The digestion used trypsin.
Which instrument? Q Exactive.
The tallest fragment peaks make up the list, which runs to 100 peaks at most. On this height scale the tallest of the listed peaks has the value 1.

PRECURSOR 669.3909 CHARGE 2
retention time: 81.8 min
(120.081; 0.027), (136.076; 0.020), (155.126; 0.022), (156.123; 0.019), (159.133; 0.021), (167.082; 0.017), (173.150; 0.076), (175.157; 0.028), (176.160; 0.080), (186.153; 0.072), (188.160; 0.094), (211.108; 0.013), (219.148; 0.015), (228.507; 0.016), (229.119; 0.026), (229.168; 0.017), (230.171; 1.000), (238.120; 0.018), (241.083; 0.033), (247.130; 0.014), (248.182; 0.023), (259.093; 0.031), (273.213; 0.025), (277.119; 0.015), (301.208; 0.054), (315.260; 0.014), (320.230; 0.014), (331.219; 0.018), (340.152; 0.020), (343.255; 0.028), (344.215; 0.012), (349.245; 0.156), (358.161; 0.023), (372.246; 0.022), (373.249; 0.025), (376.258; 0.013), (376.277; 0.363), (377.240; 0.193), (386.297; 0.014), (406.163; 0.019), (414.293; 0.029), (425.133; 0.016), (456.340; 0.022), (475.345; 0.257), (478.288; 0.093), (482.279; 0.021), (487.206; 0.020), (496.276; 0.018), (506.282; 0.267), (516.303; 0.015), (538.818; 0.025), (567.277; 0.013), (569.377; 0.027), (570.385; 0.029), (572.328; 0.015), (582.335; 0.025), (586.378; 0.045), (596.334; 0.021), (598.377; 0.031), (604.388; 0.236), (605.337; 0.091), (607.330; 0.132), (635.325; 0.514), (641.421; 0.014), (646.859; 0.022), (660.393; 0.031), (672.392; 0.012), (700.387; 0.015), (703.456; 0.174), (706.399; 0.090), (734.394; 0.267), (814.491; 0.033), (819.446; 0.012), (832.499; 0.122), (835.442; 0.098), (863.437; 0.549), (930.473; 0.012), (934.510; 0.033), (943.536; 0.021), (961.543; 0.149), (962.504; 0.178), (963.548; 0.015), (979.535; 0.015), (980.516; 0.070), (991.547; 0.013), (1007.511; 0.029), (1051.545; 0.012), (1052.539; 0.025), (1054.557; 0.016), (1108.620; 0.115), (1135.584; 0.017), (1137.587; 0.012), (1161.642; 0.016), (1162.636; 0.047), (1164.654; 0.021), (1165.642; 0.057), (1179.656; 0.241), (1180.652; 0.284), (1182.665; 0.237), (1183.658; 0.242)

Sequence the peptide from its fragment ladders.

The neutral mass is 1336.767 Da for the 2+ precursor at m/z 669.3909.

y series, reading in from the C-terminus, initial value water plus a proton (19.018):
y1 376.277: +357.259 = K(+229.16)
y2 475.345: +99.068 = V
y3 604.388: +129.043 = E
y4 703.456: +99.068 = V
y5 832.499: +129.043 = E
y6 961.543: +129.044 = E
Delta (MH+ - last y): 376.23 = F with the terminal +229.16

For the b series, read from the N-terminus and start from a proton (1.007):
b1 377.240: +376.233 = F with the terminal +229.16
b2 506.282: +129.042 = E
b3 635.325: +129.043 = E
b4 734.394: +99.069 = V
b5 863.437: +129.043 = E
b6 962.504: +99.067 = V
Step from the last b ion to MH+ less water: 357.26 = K(+229.16)

The spectrum matches (tmt)-FEEVEVK(tmt), whose calculated mass is 1336.764 Da.

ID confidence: near certain
Annotation: 120.081 is immonium F, 211.108 is internal-EV-H2O, 229.119 is internal-EV, 230.171 is cleaved tag, 241.083 is internal-EE-H2O, 259.093 is internal-EE, 340.152 is internal-EEV-H2O, 349.245 is a1+, 358.161 is internal-EEV, 376.277 is y1+, 377.240 is b1+, 475.345 is y2+, 478.288 is a2+, 487.206 is internal-EEVE, 506.282 is b2+, 586.378 is y3-H2O+, 604.388 is y3+, 607.330 is a3+, 635.325 is b3+, 703.456 is y4+, 706.399 is a4+, 734.394 is b4+, 814.491 is y5-H2O+, 832.499 is y5+, 835.442 is a5+, 863.437 is b5+, 934.510 is a6+, 943.536 is y6-H2O+, 961.543 is y6+, 962.504 is b6+